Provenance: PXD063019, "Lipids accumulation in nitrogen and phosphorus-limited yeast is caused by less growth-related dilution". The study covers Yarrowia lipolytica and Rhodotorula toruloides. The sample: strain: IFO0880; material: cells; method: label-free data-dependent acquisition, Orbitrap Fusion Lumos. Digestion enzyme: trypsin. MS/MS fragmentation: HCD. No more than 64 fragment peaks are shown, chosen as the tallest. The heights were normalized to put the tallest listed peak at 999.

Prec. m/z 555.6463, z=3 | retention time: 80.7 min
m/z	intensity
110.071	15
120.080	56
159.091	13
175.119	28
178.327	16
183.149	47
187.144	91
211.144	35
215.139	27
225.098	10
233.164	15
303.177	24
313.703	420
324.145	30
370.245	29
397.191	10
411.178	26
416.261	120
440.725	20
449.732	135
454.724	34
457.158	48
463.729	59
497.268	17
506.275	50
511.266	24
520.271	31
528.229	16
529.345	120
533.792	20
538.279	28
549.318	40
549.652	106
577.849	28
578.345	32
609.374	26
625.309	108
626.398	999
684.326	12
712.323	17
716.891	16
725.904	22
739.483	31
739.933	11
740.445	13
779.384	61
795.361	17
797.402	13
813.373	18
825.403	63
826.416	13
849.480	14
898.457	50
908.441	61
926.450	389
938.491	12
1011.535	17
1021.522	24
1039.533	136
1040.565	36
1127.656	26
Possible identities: {"TIWHSPGFLPLLQR": "99%"}
PTMs: none | Molecular formula: C80H121N21O18 | Intensity explained: 80% | Bonds covered: 10 of 13 | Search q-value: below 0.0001 | Observed mass: 1663.917 Da | Cleavage: one end was not made by the enzyme
What each peak is: H immonium at 110.071, F immonium at 120.080, W immonium at 159.091, y1 at 175.119, int(LP-28) at 183.149, a2 at 187.144, int(LP) at 211.144, b2 at 215.139, int(HS) at 225.098, y2 at 303.177, y5(2+) at 313.703, int(WH) at 324.145, y6(2+) at 370.245, int(WHS) at 411.178, y3 at 416.261, b8-18(2+) at 454.724, b8(2+) at 463.729, b9-18(2+) at 511.266, b9(2+) at 520.271, y4 at 529.345, b4 at 538.279, y5-17 at 609.374, b5 at 625.309, y5 at 626.398, y12-18(2+) at 716.891, y12(2+) at 725.904, y6 at 739.483, b7 at 779.384, a8 at 898.457, b8-18 at 908.441, b8 at 926.450, a9 at 1011.535, b9-18 at 1021.522, b9 at 1039.533, y10 at 1127.656